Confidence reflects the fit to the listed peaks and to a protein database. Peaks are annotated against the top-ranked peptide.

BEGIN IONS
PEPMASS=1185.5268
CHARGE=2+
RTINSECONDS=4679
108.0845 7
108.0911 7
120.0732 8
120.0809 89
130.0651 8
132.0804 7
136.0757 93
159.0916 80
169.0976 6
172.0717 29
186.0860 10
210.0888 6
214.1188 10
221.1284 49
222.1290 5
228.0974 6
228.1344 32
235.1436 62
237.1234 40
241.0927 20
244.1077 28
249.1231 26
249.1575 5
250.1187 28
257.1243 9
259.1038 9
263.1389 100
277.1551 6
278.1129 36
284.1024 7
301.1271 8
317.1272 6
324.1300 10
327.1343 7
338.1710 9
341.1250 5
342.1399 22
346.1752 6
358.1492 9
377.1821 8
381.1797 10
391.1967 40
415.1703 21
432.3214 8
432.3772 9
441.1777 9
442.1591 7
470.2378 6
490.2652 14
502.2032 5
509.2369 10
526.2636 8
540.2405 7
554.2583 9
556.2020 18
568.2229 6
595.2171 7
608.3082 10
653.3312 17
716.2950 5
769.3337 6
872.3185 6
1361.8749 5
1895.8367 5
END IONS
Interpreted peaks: 237.1234 [y2 +FA], 338.1710 [y3 +T], 263.1389 [b2 +VY], 490.2652 [b4 +IN], 653.3312 [b5 +Y], 235.1436 [a2], 172.0717 [NG internal], 186.0860 [NA internal], 214.1188 [NV internal], 221.1284 [TF-28 internal], 228.1344 [IN internal], 241.0927 [NGS-18 internal], 244.1077 [GW internal], 249.1231 [TF internal], 249.1575 [YI-28 internal], 250.1187 [NY-28 internal], 257.1243 [NAA internal], 259.1038 [NGS internal], 277.1551 [YI internal], 278.1129 [NY internal], 301.1271 [WN internal], 317.1272 [MNA internal], 327.1343 [YY internal], 358.1492 [GWN internal], 391.1967 [YIN internal], 415.1703 [GWNG internal], 441.1777 [NYY internal], 442.1591 [YYD internal], 554.2583 [YINY internal], 556.2020 [NYYD internal], 120.0809 [immonium F], 136.0757 [immonium Y], 159.0916 [immonium W], 222.1290 [TF-28 internal M+1]
Suggested sequence: VYINYYDMNAANVGWNGSTFA - very likely, 90%
Modified residues: none
Chemical formula: C108H148N26O33S
Precursor error: -1.4 ppm
Matched intensity: 81%
Precursor neutral mass: 2369.039 Da

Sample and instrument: The specimen is from Mus musculus. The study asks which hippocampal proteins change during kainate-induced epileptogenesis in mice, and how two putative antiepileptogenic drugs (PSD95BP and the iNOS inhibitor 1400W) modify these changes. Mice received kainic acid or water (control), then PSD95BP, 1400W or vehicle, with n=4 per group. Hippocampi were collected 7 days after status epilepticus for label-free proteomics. Sample conditions: strain: C57BL/6J; material: hippocampus; time: 7 days after status epilepticus induction. Protein cleavage by trypsin. Run on Q Exactive.